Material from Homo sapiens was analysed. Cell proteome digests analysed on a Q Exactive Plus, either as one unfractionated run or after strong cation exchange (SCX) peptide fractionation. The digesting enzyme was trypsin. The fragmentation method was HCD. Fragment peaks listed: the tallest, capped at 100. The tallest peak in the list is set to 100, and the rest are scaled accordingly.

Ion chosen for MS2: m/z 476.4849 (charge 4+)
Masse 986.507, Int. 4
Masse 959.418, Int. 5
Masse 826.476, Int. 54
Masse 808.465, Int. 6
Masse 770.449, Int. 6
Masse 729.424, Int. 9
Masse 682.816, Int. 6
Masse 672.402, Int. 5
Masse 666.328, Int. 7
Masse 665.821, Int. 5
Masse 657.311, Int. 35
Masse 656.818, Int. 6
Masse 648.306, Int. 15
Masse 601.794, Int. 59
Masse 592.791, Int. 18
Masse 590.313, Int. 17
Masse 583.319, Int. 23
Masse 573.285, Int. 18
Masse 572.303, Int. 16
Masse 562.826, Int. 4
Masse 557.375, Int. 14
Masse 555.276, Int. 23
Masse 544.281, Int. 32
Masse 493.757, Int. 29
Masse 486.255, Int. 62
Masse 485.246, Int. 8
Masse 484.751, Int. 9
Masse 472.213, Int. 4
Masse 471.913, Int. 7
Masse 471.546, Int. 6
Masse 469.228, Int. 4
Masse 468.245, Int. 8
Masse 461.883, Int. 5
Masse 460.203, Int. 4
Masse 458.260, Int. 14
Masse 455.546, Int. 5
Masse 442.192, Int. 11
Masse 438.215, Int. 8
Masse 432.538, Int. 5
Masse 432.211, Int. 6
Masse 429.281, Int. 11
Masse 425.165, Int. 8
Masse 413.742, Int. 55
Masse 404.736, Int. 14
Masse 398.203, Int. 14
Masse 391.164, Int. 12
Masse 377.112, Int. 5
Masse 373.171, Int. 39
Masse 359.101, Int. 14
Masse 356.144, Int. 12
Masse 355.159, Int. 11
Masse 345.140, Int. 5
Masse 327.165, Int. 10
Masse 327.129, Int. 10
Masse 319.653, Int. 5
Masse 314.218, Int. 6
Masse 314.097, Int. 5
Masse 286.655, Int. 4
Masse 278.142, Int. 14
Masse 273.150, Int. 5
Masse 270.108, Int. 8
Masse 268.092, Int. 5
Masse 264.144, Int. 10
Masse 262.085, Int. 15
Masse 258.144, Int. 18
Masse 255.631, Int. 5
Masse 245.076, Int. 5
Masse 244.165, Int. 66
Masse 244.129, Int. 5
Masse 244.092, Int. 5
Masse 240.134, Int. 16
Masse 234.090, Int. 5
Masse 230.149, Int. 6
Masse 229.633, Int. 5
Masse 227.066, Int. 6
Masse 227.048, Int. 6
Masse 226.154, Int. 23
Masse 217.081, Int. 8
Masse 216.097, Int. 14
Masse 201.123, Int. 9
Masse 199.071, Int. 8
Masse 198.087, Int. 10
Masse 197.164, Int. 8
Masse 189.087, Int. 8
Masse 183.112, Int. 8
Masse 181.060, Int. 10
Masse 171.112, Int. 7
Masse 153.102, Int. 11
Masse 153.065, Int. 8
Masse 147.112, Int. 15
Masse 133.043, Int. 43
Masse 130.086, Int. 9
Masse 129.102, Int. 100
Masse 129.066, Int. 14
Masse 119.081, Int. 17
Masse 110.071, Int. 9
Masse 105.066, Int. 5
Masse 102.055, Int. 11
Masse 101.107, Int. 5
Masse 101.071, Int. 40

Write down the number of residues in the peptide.
17 residues long.

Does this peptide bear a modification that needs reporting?
Yes, it bears carbamidomethylation on C9.

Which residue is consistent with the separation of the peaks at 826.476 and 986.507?
The distance between the peaks is 160.031, which fits the residue mass of cysteine (C) with carbamidomethylation, 160.031.

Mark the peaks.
{"147.112": "y1", "244.165": "y2", "429.281": "y4", "557.375": "y5", "672.402": "y6", "729.424": "y7", "826.476": "y8", "413.742": "y8++", "986.507": "y9", "493.757": "y9++", "544.281": "y10++", "601.794": "y11++", "665.821": "y12++", "258.144": "b2", "373.171": "b3", "486.255": "b4", "573.285": "b5", "129.102": "y1-H2O", "130.086": "y1-NH3", "226.154": "y2-H2O", "808.465": "y8-H2O", "404.736": "y8-H2O++", "484.751": "y9-H2O++", "485.246": "y9-NH3++", "592.791": "y11-H2O++", "656.818": "y12-H2O++", "657.311": "y12-NH3++", "240.134": "b2-H2O", "355.159": "b3-H2O", "356.144": "b3-NH3", "468.245": "b4-H2O", "469.228": "b4-NH3", "555.276": "b5-H2O", "278.142": "b5-H2O++", "101.107": "a1", "230.149": "a2", "458.260": "a4", "183.112": "internal LS-H2O", "189.087": "internal DT-CO", "198.087": "internal SQ-H2O", "199.071": "internal DT-H2O", "201.123": "internal LS", "216.097": "internal SQ", "217.081": "internal DT", "227.066": "internal ED-H2O", "234.090": "internal TC[Carbamidomethyl]-CO", "244.092": "internal QD", "244.129": "internal DK", "245.076": "internal ED", "262.085": "internal TC[Carbamidomethyl]", "270.108": "internal PGD", "314.218": "internal KGK", "327.129": "internal QDT-H2O", "345.140": "internal QDT", "359.101": "internal DTC[Carbamidomethyl]-H2O", "377.112": "internal DTC[Carbamidomethyl]", "398.203": "internal PGDK", "583.319": "internal PGDKGK", "101.071": "Imm-Q", "102.055": "Imm-E", "133.043": "Imm-C(cam)", "666.328": "y12++ isotope"}

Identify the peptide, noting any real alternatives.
{"KEDLSQDTC[Carbamidomethyl]PGDKGKPK": "secure, 99%"}

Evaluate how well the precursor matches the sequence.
-2.5 ppm, based on a calculated m/z of 476.4861.

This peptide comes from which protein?
Zinc finger protein 264 (ZNF264, O43296), residues 76 to 92.

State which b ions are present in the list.
b2, b3, b4 and b5.

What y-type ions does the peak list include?
y1, y2, y4, y5, y6, y7, y8, y9, y10, y11 and y12.